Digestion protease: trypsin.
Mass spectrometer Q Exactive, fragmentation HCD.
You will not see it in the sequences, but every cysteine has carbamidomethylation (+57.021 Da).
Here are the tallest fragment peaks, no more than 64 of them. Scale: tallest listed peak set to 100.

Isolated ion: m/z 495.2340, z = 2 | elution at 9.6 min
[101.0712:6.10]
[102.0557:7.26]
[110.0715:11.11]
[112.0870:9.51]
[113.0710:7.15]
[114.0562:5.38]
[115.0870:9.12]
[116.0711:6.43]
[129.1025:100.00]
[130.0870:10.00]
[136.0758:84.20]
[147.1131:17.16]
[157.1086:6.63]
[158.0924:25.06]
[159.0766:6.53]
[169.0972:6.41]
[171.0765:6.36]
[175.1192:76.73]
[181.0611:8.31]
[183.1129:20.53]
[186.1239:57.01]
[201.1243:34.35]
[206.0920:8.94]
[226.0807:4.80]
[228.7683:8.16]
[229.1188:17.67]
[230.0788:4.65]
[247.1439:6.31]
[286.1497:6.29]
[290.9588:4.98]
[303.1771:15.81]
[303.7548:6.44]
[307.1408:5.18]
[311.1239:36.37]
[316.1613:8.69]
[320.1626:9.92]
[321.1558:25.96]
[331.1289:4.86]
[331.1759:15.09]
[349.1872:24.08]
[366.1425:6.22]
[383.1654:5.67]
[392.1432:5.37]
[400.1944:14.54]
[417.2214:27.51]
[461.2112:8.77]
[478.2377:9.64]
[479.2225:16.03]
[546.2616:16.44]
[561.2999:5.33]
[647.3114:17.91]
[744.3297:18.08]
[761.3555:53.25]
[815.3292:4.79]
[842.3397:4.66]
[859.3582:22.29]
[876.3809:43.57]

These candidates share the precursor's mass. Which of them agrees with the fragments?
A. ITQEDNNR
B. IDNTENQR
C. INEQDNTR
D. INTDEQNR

B, sequence IDNTENQR. Counting the matched b and y ions gives 2 for A, 8 for B, 2 for C and 4 for D.

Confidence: very high
Annotation: 101.0712 -> immonium Q, 102.0557 -> immonium E, 112.0870 -> immonium R-NH3, 157.1086 -> y(1)-H2O, 158.0924 -> y(1)-NH3, 175.1192 -> y(1), 201.1243 -> a(2), 229.1188 -> b(2), 286.1497 -> y(2)-NH3, 303.1771 -> y(2), 400.1944 -> y(3)-NH3, 417.2214 -> y(3), 546.2616 -> y(4), 647.3114 -> y(5), 744.3297 -> y(6)-NH3, 761.3555 -> y(6), 859.3582 -> y(7)-NH3, 876.3809 -> y(7)